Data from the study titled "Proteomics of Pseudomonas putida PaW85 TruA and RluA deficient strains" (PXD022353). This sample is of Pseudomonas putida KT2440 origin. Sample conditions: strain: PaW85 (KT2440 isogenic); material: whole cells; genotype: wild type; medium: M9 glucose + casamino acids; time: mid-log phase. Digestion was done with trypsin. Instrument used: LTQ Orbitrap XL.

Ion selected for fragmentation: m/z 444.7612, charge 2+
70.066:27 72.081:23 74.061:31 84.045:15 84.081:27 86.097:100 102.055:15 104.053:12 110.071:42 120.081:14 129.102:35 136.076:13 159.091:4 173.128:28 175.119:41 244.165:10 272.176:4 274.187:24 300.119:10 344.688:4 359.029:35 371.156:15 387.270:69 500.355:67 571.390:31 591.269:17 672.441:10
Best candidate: ESTALLVR
Match probability: 99%
Also possible: none found
Modifications: none; Calculated monoisotopic mass: 887.5076 Da; Precursor mass error: +0.2 ppm; Source protein: DNA repair protein RadA (radA, Q88E24); Location: 196-203; Protein's organism: Pseudomonas putida; Precursor neutral mass: 887.508 Da; Order not shown by the fragments: E1-S2
What each peak is: 72.081: Imm-V | 74.061: Imm-T | 84.045: Imm-E-H2O | 86.097: Imm-L/I | 102.055: a1 | 175.119: y1 | 274.187: y2 | 300.119: b3-H2O | 371.156: b4-H2O | 387.270: y3 | 500.355: y4 | 571.390: y5 | 672.441: y6